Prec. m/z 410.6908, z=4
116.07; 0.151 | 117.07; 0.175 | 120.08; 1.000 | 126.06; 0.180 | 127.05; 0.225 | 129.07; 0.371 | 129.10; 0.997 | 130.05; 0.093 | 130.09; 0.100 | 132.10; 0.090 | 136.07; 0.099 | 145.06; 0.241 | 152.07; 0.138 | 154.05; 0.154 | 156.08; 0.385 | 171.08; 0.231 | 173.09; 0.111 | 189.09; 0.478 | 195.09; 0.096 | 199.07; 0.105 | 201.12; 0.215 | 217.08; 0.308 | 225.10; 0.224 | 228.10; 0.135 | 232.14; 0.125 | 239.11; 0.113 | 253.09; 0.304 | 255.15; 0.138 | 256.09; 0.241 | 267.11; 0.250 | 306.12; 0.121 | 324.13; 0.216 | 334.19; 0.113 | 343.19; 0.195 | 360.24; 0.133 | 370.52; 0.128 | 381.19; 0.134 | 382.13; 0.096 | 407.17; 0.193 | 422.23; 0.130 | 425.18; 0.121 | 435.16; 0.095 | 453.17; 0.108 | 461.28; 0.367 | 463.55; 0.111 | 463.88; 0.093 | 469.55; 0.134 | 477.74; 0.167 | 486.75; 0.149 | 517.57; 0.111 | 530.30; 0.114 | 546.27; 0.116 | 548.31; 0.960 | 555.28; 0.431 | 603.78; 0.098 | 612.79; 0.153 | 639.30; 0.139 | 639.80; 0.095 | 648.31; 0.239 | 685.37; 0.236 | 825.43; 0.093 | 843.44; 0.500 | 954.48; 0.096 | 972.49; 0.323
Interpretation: AGSEADHEGTHSTKRG (confidence 0.99)
PTMs: none; Molecular formula: C64H102N24O27; Intensity explained: 43%; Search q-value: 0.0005; Order taken from the database: A1-G2, S3-E4, G9-T10, R15-G16
Ion assignments:
129.07,b2+
232.14,y2+
324.13,internal ADH
334.19,y6-H2O++
343.19,y6++
360.24,y3+
370.52,y10+++
382.13,internal DHE
422.23,y8++
425.18,internal HEGT
453.17,internal EADH
461.28,y4+
477.74,y9-H2O++
486.75,y9++
530.30,y5-H2O+
546.27,y10-H2O++
548.31,y5+
555.28,y10++
603.78,y11-H2O++
612.79,y11++
639.30,y12-H2O++
639.80,y12-NH3++
648.31,y12++
685.37,y6+
825.43,y8-H2O+
843.44,y8+
954.48,y9-H2O+
972.49,y9+

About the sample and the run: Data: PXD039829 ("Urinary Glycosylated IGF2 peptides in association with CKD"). Origin (species): Homo sapiens. The sample: material: urine; method: CE-MS/MS, Orbitrap Velos, positive mode, HCD. Peptides analyzed as is, no protease digest.